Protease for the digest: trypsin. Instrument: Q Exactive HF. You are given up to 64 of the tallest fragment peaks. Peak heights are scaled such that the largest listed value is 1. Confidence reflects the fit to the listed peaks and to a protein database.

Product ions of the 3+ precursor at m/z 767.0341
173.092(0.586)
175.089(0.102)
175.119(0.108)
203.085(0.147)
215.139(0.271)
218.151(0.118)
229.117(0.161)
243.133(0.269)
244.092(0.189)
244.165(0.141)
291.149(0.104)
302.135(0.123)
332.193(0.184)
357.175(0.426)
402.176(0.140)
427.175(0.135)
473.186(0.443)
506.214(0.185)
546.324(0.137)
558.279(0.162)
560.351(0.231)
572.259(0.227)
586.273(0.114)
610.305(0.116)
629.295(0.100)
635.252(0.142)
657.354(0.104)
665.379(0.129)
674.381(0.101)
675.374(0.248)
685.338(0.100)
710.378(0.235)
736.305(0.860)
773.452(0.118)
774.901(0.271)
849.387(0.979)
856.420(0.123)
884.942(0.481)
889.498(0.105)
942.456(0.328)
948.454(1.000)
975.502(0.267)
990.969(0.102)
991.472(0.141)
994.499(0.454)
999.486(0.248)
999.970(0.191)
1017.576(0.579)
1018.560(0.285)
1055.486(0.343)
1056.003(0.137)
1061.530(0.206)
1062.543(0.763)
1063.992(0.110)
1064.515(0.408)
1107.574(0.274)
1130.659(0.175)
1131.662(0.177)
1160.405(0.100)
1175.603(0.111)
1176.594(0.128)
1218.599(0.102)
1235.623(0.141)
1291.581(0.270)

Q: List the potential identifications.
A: TAENDGYEAIQLGFDDKREK
Match probability: 0.99

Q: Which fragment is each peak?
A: y4 (560.35) | y5 (675.37) | y8 (994.50) | y9 (1107.57) | y10 (1235.62) | y12++ (710.38) | y13++ (774.90) | y14++ (856.42) | y15++ (884.94) | y16++ (942.46) | y17++ (999.49) | y18++ (1063.99) | b2 (173.09) | b3 (302.14) | y10-NH3 (1218.60) | y17-NH3++ (990.97) | y18-NH3++ (1055.49) | y17-NH3++ isotope (991.47)

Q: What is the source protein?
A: Large ribosomal subunit protein uL3 (rplC, A0ABN3ZFE3), residues 40 to 59.

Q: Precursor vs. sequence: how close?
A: Since the calculated m/z is 767.0327, the error works out to +1.8 ppm.